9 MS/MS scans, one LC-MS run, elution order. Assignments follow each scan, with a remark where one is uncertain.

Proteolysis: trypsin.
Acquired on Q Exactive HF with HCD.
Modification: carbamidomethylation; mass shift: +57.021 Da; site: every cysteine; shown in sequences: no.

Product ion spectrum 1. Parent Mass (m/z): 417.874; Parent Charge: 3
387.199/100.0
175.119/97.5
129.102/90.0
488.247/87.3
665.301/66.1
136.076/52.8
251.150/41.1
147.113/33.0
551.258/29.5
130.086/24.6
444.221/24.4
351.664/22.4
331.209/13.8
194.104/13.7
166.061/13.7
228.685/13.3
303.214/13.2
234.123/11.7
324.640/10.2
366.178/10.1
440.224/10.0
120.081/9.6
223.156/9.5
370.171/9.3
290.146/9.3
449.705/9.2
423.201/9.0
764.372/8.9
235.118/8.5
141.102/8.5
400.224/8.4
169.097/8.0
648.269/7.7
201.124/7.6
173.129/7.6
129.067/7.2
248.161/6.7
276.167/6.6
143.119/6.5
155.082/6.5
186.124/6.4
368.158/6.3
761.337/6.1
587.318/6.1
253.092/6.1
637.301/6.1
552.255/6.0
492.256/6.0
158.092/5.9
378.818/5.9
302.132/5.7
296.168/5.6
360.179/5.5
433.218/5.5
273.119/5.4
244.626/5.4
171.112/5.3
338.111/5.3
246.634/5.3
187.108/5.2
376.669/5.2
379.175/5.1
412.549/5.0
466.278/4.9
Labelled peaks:
- y1 +R, 175.119
- y2 +D, 290.146
- y3 +P, 387.199
- y3++, 194.104
- y4 +T, 488.247
- y4++, 244.626
- y5 +V, 587.318
- b2 +LH, 251.150
- b3 +N[Deamidated], 366.178
- b4 +G, 423.201
- b5 +Q, 551.258
- b6 +N, 665.301
- b7 +V, 764.372
- y1-NH3, 158.092
- y2-NH3, 273.119
- y3-NH3, 370.171
- b6-NH3, 648.269
- b6-NH3++, 324.640
- a2, 223.156
- int. VT-CO, 173.129
- int. VT, 201.124
- int. HN[Deamidated], 253.092
Proposed peptide: LHN[Deamidated]GQNVTPDR (98%)
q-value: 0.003

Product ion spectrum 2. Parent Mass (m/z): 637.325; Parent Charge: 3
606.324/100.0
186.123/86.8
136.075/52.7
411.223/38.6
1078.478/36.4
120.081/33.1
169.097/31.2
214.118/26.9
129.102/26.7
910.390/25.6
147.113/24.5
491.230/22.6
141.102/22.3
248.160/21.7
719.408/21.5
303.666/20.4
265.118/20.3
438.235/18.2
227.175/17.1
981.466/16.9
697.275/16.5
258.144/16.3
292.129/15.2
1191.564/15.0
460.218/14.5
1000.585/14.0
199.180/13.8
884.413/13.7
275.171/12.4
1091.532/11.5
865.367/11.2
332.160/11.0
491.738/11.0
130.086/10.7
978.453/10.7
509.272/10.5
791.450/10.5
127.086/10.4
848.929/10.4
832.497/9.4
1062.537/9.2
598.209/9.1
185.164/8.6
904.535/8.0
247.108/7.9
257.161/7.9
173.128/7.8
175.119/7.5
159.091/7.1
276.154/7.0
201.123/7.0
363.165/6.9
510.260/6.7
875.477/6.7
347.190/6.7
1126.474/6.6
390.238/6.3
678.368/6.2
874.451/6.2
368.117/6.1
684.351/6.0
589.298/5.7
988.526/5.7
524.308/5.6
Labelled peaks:
- y1 +K, 147.113
- y2 +Q, 275.171
- y3 +Y, 438.235
- y4 +A, 509.272
- y5 +P, 606.324
- y5++, 303.666
- y6 +L, 719.408
- y7 +L, 832.497
- y9 +PA, 1000.585
- y12++ +HDD, 684.351
- y15++ +VTE, 848.929
- b2 +NV, 214.118
- b8, 910.390
- b10 +PA, 1078.478
- b11 +L, 1191.564
- y1-H2O, 129.102
- y1-NH3, 130.086
- y2-H2O, 257.161
- y2-NH3, 258.144
- y5-NH3, 589.298
- b6-NH3++, 332.160
- a2, 186.123
- int. PA-CO, 141.102
- int. PA, 169.097
- int. VT-CO, 173.128
- int. LL-CO, 199.180
- int. VT, 201.123
- int. LL, 227.175
- int. YQ, 292.129
- int. AYQ, 363.165
- int. HDD, 368.117
- int. PAYQ, 460.218
- imm Y, 136.075
Proposed peptide: NVVTEHDDPALLPAYQK (75%)

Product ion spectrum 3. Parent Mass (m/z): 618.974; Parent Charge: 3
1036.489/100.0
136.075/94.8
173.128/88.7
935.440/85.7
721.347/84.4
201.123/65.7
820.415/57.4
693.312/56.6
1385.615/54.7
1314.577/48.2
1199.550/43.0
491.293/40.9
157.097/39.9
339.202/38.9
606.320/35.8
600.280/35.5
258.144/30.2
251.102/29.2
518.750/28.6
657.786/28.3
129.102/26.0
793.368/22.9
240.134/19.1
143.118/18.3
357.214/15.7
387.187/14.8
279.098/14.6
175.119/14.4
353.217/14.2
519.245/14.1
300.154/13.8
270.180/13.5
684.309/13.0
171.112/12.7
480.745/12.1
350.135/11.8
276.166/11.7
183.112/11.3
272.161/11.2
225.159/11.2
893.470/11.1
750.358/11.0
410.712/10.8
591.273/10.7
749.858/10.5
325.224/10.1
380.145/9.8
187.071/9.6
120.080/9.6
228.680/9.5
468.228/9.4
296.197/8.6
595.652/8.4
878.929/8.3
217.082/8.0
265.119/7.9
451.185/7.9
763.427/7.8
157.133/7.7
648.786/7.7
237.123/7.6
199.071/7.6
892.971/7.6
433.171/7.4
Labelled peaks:
- y1 +R, 175.119
- y2 +T, 276.166
- y4 +SK, 491.293
- y5 +D, 606.320
- y6 +D, 721.347
- b2 +VG, 157.097
- b3 +L, 270.180
- b4 +S, 357.214
- b4-H2O, 339.202
- a2, 129.102
- int. GLS-H2O, 240.134
- int. GLS, 258.144
- int. SIA, 272.161
- int. IAD, 300.154
- int. SIAD, 387.187
Proposed peptide: VGLSIADM[Oxidation]TDLDDSKTR isolated at M+2 (99%)

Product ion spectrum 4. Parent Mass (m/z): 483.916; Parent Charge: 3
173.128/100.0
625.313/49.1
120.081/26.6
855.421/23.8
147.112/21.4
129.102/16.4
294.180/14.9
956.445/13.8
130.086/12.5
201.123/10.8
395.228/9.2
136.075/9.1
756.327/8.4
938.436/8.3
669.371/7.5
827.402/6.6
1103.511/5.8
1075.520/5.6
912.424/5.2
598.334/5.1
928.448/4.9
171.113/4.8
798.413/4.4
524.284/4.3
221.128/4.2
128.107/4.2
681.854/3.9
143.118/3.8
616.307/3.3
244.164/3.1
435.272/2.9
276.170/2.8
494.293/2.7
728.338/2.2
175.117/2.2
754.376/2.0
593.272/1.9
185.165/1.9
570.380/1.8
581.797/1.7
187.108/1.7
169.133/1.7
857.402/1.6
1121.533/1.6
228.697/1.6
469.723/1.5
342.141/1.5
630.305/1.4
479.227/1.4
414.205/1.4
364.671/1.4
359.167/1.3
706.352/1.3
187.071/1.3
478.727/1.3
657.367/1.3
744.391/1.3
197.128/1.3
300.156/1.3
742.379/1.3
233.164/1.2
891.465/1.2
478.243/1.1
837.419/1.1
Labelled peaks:
- y1 +K, 147.112
- y2 +F, 294.180
- y3 +T, 395.228
- y4 +V, 494.293
- y6 +SY, 744.391
- y7 +F, 891.465
- y8++ +R, 524.284
- y9++ +D, 581.797
- y10++ +S, 625.313
- y11++ +L, 681.854
- b2 +SL, 201.123
- b6, 706.352
- b8 +SY, 956.445
- b8++, 478.727
- y1-H2O, 129.102
- y1-NH3, 130.086
- y2-H2O, 276.170
- y10-H2O++, 616.307
- b8-H2O, 938.436
- b8-H2O++, 469.723
- a2, 173.128
- a8, 928.448
- precursor-NH3+++, 478.243
- int. SDR, 359.167
- imm F, 120.081
- imm Y, 136.075
- b8++ isotope, 479.227
Proposed peptide: SLSDRFSYVTFK (75%)

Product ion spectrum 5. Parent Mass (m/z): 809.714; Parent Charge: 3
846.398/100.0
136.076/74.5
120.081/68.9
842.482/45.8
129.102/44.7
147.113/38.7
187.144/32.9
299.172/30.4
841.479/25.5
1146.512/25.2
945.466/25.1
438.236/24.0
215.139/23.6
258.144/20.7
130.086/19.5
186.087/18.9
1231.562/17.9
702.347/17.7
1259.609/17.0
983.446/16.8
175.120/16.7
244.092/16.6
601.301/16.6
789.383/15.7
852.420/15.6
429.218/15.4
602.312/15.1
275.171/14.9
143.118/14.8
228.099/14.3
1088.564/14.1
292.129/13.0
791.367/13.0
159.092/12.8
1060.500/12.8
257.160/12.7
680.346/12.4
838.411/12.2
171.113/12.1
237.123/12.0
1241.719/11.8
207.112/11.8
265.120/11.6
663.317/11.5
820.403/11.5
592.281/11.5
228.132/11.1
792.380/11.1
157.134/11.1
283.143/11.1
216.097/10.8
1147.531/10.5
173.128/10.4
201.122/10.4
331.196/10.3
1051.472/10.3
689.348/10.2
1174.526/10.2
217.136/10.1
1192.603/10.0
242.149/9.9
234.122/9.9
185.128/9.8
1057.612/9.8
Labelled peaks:
- y1 +K, 147.113
- y2 +Q, 275.171
- y3 +Y, 438.236
- y4 +Y, 601.301
- y5 +T, 702.347
- y6 +S, 789.383
- y7 +G, 846.398
- y8 +V, 945.466
- y9 +D, 1060.500
- y10 +N, 1174.526
- y11 +G, 1231.562
- b2 +QG, 186.087
- b3 +I, 299.172
- b6 +FYA, 680.346
- b8 +TG, 838.411
- y1-H2O, 129.102
- y1-NH3, 130.086
- y2-H2O, 257.160
- y2-NH3, 258.144
- b4-NH3, 429.218
- b5-NH3, 592.281
- b6-NH3, 663.317
- b8-H2O, 820.403
- int. GI-CO, 143.118
- int. GI, 171.113
- int. NE-CO, 216.097
- int. TY-CO, 237.123
- int. NE, 244.092
- int. TY, 265.120
- int. YQ, 292.129
- imm F, 120.081
- imm Y, 136.076
Proposed peptide: QGIFYATGINEGNDVGSTYYQK isolated at M+2 (50%); else QGIFYATGLNEGNDVGSTYYQK isolated at M+2 (50%)
Mass alone cannot separate the I and L versions.

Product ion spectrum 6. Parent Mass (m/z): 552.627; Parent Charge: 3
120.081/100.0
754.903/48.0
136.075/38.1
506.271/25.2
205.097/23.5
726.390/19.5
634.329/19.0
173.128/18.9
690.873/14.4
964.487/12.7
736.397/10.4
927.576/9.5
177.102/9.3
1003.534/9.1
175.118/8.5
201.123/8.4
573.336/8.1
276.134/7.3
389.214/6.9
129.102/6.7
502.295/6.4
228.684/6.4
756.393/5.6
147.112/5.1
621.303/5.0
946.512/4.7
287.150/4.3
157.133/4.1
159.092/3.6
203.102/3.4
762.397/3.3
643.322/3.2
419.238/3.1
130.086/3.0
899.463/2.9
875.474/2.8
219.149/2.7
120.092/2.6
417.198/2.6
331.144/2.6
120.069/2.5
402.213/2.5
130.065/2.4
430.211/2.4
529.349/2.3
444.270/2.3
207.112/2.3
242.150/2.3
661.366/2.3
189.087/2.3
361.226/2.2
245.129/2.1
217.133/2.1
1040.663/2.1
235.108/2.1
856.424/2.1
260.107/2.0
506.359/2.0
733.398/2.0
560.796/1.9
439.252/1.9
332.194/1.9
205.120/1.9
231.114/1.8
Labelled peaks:
- y1 +K, 147.112
- y4 +GGA, 332.194
- y5 +G, 389.214
- y6 +L, 502.295
- y7 +A, 573.336
- y8 +Y, 736.397
- y9 +Y, 899.463
- b2 +MQ, 260.107
- b3 +A, 331.144
- b4 +V, 430.211
- b6 +VN, 643.322
- y1-H2O, 129.102
- y1-NH3, 130.086
- y2-NH3, 201.123
- a4, 402.213
- int. ALG, 242.150
- imm Y, 136.075
Proposed peptide: MQAVVNLYYALGGGAK isolated at M+1 (99%)
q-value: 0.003

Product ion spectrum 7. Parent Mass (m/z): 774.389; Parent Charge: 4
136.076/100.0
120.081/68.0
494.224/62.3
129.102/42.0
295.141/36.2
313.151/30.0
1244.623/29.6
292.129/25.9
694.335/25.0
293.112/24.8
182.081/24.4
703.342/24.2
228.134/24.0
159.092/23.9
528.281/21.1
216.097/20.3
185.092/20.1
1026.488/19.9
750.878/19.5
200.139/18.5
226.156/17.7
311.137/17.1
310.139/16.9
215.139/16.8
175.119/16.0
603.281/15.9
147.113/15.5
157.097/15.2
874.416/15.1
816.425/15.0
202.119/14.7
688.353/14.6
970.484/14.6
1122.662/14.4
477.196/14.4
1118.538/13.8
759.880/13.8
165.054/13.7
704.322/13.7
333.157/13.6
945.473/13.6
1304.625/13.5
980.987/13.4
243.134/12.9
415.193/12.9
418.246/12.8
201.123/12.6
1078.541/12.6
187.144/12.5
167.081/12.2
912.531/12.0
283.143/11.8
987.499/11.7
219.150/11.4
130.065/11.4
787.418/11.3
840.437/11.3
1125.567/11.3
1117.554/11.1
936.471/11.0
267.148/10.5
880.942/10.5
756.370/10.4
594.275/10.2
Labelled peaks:
- y1 +Y, 182.081
- y2 +Q, 310.139
- y4 +PS, 494.224
- b2 +KP, 226.156
- b7, 840.437
- b9 +YD, 1118.538
- b10++ +S, 603.281
- b11 +V, 1304.625
- b12++ +T, 703.342
- b13++ +L, 759.880
- b14++ +L, 816.425
- b15++ +E, 880.942
- b16++ +E, 945.473
- b17++ +A, 980.987
- b22++, 1244.623
- y2-H2O, 292.129
- y2-NH3, 293.112
- y4-NH3, 477.196
- y10-NH3, 1117.554
- b10-H2O++, 594.275
- b12-H2O++, 694.335
- b13-H2O++, 750.878
- b16-H2O++, 936.471
- int. PS-CO, 157.097
- int. PS-H2O, 167.081
- int. PS, 185.092
- int. TL-CO, 187.144
- int. LN-CO, 200.139
- int. VT, 201.123
- int. TL, 215.139
- int. SQ, 216.097
- int. LN, 228.134
- int. LE, 243.134
- int. PSQ-H2O, 295.141
- int. PSQ, 313.151
- int. KNDG, 415.193
- imm Y, 136.076
Proposed peptide: KPHYLNSYDSVTLLEEALKNDGLPSQY (99%)
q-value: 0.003

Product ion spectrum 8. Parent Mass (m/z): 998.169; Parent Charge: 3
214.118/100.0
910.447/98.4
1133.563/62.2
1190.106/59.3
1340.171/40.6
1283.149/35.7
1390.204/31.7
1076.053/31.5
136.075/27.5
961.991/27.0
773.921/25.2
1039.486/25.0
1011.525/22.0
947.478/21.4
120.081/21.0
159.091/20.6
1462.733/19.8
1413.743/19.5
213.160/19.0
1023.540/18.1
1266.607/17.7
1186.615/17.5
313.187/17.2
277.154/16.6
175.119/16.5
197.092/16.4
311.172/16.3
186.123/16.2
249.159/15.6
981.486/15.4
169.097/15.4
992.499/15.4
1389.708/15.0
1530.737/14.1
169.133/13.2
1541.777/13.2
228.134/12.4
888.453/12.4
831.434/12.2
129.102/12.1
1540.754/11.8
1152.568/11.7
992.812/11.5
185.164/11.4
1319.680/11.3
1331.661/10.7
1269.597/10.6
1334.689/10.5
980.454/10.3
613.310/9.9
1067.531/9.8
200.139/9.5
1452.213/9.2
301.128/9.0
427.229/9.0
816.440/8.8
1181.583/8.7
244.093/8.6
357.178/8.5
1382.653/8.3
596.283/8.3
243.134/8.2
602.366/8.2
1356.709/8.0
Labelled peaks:
- y1 +R, 175.119
- y5, 602.366
- y8 +SYE, 981.486
- y11 +PLQ, 1319.680
- y13++ +RA, 773.921
- y14++ +D, 831.434
- y15++ +N, 888.453
- y16++ +F, 961.991
- y17++ +V, 1011.525
- y18++ +E, 1076.053
- y19++ +D, 1133.563
- y20++ +L, 1190.106
- y21++ +W, 1283.149
- y22++ +N, 1340.171
- y23++ +V, 1389.708
- b2 +VN, 214.118
- b3 +V, 313.187
- b4 +N, 427.229
- b5 +W, 613.310
- y18-NH3++, 1067.531
- y20-NH3++, 1181.583
- y22-NH3++, 1331.661
- b2-NH3, 197.092
- b5-NH3, 596.283
- a2, 186.123
- int. AP, 169.097
- int. IN-CO, 200.139
- int. IN, 228.134
- int. EL, 243.134
- int. NW, 301.128
- imm F, 120.081
- imm Y, 136.075
- imm W, 159.091
- y23++ isotope, 1390.204
Proposed peptide: VNVNWLDEVFNDRAPLQSYELSINR isolated at M+1 (99%)
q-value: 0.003

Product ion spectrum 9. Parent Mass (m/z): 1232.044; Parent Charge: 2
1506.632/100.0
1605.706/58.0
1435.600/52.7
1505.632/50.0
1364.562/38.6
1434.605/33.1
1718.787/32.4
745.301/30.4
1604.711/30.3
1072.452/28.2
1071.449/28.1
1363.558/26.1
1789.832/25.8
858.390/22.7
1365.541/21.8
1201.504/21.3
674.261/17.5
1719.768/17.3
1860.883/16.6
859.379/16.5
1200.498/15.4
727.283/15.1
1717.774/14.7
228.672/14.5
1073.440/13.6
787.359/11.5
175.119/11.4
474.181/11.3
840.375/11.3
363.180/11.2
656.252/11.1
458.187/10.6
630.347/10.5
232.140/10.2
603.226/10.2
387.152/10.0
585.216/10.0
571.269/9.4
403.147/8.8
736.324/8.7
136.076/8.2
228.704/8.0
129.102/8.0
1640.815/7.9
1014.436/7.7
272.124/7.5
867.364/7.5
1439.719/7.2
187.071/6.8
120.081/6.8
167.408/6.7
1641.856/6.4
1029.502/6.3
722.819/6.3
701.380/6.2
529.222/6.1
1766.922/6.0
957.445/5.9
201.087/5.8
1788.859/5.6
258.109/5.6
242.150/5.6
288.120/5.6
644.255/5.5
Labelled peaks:
- y1 +R, 175.119
- y2 +G, 232.140
- y3 +M, 363.180
- y6 +CNV, 736.324
- y7 +M, 867.364
- y8 +F, 1014.436
- y9 +G, 1071.449
- y10 +E, 1200.498
- y11 +Y, 1363.558
- y12 +A, 1434.605
- y13 +A, 1505.632
- y14 +V, 1604.711
- y15 +L, 1717.774
- y16 +A, 1788.859
- b3 +TDA, 288.120
- b4 +D, 403.147
- b5 +A, 474.181
- b6 +E, 603.226
- b7 +A, 674.261
- b8 +A, 745.301
- b9 +L, 858.390
- b10 +V, 957.445
- b6-H2O, 585.216
- b7-H2O, 656.252
- b8-H2O, 727.283
- b9-H2O, 840.375
- int. DA, 187.071
- int. AE, 201.087
- int. VAA, 242.150
- int. ADA, 258.109
- int. AEA, 272.124
- int. ADAE, 387.152
- imm F, 120.081
- imm Y, 136.076
- y9 isotope, 1072.452
- y10 isotope, 1201.504
- y11 isotope, 1364.562
- y12 isotope, 1435.600
- y13 isotope, 1506.632
- y14 isotope, 1605.706
- y15 isotope, 1718.787
Proposed peptide: TDADAEAALVAAYEGFMCNVMGR isolated at M+1 (99%)
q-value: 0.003